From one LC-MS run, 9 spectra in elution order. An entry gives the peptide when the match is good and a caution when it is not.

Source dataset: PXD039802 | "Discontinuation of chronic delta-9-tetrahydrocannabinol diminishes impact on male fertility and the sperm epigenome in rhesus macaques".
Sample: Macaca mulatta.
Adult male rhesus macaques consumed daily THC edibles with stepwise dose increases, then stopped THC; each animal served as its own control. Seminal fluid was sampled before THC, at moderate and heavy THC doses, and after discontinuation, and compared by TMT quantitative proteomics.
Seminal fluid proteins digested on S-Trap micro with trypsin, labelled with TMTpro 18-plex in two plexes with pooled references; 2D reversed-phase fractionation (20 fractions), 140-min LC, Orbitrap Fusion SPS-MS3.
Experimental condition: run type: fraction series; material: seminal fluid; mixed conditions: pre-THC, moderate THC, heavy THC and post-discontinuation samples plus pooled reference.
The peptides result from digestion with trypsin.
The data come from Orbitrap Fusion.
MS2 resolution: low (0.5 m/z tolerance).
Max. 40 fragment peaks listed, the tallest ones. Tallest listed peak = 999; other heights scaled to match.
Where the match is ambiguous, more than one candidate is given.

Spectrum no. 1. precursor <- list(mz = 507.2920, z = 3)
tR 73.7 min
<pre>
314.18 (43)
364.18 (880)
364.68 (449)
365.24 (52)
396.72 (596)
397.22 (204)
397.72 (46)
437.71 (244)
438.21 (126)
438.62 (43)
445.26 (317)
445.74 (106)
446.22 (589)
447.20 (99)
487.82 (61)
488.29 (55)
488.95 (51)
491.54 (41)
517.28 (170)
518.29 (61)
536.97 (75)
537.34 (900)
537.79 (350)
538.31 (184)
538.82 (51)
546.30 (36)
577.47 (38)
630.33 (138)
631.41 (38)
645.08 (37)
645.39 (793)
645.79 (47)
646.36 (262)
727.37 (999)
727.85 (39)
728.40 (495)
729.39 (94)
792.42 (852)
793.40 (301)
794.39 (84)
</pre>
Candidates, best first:
- [+304.2071]-GPSVFPLAPSSR as its M+1 isotope, 0.99
Fragment assignments: 727.37 y7, 537.34 b8²⁺, 364.18 y7²⁺, 792.42 b5, 645.39 b4, 446.22 y4, 445.26 b6²⁺, 793.40 b5+i, 437.71 y8²⁺, 517.28 y5, 630.33 y6, 447.20 y4+i, 631.41 y6+i, 546.30 b3

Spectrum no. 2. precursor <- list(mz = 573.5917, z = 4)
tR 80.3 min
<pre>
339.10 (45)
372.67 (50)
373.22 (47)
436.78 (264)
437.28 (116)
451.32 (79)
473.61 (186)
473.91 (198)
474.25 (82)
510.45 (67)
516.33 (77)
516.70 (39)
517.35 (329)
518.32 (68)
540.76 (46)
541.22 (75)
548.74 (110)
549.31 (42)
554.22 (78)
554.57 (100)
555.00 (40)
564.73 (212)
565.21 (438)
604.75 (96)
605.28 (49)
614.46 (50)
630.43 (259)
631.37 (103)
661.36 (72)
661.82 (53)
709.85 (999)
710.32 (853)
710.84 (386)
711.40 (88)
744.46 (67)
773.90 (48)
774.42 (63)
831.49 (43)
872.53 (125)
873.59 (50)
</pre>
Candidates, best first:
- [+304.2071]-LVLNQPLQSYHELK[+304.2071] as its M+1 isotope, 0.99
Fragment assignments: 709.85 y9²⁺, 517.35 b2, 436.78 b5²⁺, 630.43 b3, 473.91 y9³⁺, 872.53 b5, 631.37 b3+i, 554.57 y11³⁺, 604.75 y7²⁺, 451.32 y1, 661.36 y8²⁺, 518.32 b2+i, 744.46 b4, 873.59 b5+i, 773.90 y10²⁺, 540.76 y6²⁺

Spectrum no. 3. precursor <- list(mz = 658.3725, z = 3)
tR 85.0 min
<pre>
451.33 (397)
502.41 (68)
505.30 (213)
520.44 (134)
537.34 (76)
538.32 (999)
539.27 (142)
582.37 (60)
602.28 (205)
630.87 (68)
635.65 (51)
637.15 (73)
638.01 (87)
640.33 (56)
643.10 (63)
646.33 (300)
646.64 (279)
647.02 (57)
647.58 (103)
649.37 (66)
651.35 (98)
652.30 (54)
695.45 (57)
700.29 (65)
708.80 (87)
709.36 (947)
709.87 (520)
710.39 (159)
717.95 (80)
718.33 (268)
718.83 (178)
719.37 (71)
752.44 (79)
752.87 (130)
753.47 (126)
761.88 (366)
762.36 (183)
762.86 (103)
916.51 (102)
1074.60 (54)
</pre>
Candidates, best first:
- [+304.2071]-TVPWQGTM[+15.9949]TLSK[+304.2071], 0.99
Fragment assignments: 538.32 y2, 709.36 b10-H2O²⁺, 451.33 y1, 761.88 b11²⁺, 718.33 b10²⁺, 505.30 b2, 602.28 b3 or b8-H2O²⁺, 539.27 y2+i, 520.44 y7-H2O²⁺ or y2-H2O, 752.87 b11-H2O²⁺, 916.51 b5, 651.35 y3, 752.44 y4, 652.30 y3+i, 1074.60 b7

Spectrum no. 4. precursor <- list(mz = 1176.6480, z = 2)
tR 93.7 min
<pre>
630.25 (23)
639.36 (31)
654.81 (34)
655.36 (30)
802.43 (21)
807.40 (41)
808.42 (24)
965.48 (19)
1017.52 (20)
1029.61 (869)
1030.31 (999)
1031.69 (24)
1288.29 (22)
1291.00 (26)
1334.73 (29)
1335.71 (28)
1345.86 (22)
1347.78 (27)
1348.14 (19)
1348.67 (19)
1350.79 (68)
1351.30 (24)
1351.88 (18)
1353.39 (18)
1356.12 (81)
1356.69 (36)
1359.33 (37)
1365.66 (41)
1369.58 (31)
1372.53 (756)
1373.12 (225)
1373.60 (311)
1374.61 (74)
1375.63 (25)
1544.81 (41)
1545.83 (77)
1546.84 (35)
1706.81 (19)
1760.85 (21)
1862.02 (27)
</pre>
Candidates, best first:
- [+304.2071]-WTGSAPILQQYYSTK[+304.2071] as its M+1 isotope, 0.70
Fragment assignments: 1544.81 y10, 807.40 b5, 1369.58 b10-NH3, 639.36 y3, 1334.73 y8, 1335.71 y8+i, 802.43 y4, 1017.52 b7, 965.48 y5

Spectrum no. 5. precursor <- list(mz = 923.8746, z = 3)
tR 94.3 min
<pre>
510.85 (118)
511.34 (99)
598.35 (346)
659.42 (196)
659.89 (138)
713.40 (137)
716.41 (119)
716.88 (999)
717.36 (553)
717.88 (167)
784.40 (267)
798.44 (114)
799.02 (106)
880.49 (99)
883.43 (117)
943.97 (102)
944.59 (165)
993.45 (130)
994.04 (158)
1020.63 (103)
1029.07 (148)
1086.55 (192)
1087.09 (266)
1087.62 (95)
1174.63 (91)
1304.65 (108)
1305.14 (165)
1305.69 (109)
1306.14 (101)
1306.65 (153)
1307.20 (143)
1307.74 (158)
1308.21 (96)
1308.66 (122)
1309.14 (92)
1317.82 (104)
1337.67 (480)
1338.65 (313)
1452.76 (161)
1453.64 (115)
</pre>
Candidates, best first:
- [+304.2071]-LGIK[+304.2071]PSIN[+0.9840]YYQVADFK[+304.2071], 0.95
Fragment assignments: 716.88 b8²⁺, 1337.67 y8, 598.35 y2, 1338.65 y8+i, 784.40 y4, 1087.09 b14²⁺, 659.42 b7²⁺, 1452.76 y9, 994.04 b12²⁺, 1029.07 b13²⁺, 713.40 y3, 510.85 b4²⁺, 883.43 y5, 1453.64 y9+i, 798.44 b9²⁺, 1317.82 b7, 1020.63 b4, 943.97 b11²⁺, 880.49 b10²⁺, 1174.63 y7

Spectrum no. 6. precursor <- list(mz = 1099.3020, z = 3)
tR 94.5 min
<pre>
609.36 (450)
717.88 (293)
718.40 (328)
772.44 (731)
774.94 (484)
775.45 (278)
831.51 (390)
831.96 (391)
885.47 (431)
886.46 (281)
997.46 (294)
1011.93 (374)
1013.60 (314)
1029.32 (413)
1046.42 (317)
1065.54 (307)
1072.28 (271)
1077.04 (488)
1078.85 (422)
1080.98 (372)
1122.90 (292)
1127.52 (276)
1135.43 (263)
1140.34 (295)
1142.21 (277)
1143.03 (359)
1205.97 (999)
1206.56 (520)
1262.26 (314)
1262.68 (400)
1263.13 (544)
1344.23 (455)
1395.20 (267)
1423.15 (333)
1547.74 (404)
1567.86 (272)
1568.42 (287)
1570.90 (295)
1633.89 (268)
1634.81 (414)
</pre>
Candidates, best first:
- [+304.2071]-K[+304.2071]TAALQN[+0.9840]VNISGSFELQLYTGK[+304.2071], 0.20
- [+304.2071]-K[+304.2071]TAALQNVNISGSFELQLYTGK[+304.2071] as its M+1 isotope, 0.20
- [+304.2071]-K[+304.2071]TAALQ[+0.9840]NVNISGSFELQLYTGK[+304.2071], 0.15
- [+304.2071]-K[+304.2071]TAALQNVN[+0.9840]ISGSFELQLYTGK[+304.2071], 0.10
Fragment assignments (top candidate): 1205.97 b17²⁺, 772.44 y4, 1263.13 b18²⁺, 1344.23 b19²⁺, 609.36 y3, 885.47 y5, 831.96 b10²⁺, 1423.15 b21²⁺, 718.40 b8²⁺, 1013.60 y6, 886.46 y5+i, 775.45 b9²⁺, 1142.21 b16²⁺, 1633.89 y12, 1395.20 b20²⁺

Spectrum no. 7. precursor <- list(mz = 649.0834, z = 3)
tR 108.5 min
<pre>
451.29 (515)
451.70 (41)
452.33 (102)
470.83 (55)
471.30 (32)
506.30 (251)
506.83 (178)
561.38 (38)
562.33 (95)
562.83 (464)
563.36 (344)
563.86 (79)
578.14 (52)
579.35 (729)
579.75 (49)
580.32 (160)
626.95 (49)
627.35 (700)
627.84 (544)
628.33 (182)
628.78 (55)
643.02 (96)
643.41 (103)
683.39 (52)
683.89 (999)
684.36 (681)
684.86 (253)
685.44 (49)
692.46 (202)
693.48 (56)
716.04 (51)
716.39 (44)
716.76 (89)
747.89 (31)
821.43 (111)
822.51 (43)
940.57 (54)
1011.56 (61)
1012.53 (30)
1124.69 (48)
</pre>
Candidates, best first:
- [+304.2071]-QLPLLAAIEIQK[+304.2071], 0.99
Fragment assignments: 683.89 b10²⁺, 579.35 y2, 627.35 b9²⁺, 451.29 y1, 562.83 b8²⁺, 506.30 b7²⁺, 692.46 y3, 821.43 y4, 643.41 b3, 562.33 y2-NH3, 1011.56 b7, 693.48 y3+i, 470.83 b6²⁺, 940.57 b6, 1124.69 b8, 822.51 y4+i, 561.38 y2-H2O, 1012.53 b7+i

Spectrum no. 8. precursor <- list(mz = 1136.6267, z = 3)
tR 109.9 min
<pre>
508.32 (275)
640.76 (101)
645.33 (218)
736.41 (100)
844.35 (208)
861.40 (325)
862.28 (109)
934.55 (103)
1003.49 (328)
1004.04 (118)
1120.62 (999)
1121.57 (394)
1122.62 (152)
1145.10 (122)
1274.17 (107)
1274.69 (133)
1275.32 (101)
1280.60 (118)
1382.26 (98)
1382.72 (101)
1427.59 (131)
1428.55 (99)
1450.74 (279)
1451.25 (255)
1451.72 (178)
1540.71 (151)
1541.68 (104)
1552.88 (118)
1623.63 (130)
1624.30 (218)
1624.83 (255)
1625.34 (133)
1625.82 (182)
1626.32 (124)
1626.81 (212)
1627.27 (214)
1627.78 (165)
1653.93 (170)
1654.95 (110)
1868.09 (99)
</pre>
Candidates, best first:
- [+304.2071]-GC[+57.0215]PEDAAVC[+57.0215]AVDK[+304.2071]NGSK[+304.2071]NLGK[+304.2071] as its M+1 isotope, 0.35
Fragment assignments: 1120.62 b16²⁺, 1450.74 b19²⁺, 508.32 y2, 934.55 b6

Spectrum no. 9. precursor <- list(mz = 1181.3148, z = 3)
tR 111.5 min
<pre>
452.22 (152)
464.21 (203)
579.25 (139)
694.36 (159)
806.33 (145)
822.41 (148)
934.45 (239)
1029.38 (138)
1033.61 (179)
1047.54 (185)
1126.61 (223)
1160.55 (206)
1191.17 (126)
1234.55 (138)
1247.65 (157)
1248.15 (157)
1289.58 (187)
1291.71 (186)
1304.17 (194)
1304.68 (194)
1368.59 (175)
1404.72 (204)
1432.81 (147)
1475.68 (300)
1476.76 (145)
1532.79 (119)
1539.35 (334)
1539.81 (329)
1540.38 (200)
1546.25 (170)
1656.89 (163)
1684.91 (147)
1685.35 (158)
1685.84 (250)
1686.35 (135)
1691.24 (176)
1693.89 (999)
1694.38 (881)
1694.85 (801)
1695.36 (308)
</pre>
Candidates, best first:
- [+304.2071]-FLEQQNQVLQTK[+304.2071]WELLQQVDTSTR as its M+1 isotope, 0.90
Fragment assignments: 1539.35 b20²⁺, 1475.68 y12, 934.45 y8, 1126.61 b13²⁺, 1160.55 y10, 1404.72 b9, 464.21 y4, 1304.17 b16²⁺, 1289.58 y11, 1291.71 b8, 1047.54 y9, 1033.61 b12²⁺, 1368.59 b17²⁺, 694.36 b3, 1247.65 b15²⁺, 452.22 b1, 822.41 b4, 806.33 y7, 1476.76 y12+i, 579.25 y5, 1191.17 b14²⁺, 1532.79 b10